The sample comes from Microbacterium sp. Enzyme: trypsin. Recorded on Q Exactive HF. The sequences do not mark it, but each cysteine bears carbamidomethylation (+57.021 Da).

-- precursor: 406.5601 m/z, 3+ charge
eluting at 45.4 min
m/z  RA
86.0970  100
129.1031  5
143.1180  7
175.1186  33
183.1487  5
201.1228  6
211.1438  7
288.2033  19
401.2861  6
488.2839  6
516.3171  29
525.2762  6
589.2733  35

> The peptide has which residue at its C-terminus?
Arginine (R).

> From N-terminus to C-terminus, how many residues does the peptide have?
A total of 10 residues.

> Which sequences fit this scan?
M[Oxidation]RDIGIDIIR (99%)

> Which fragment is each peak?
175.1186: y1
288.2033: y2
401.2861: y3
516.3171: y4
589.2733: b5
525.2762: b5-64
86.0970: L/I immonium

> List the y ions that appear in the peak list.
y1, y2, y3 and y4.

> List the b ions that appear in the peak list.
b5.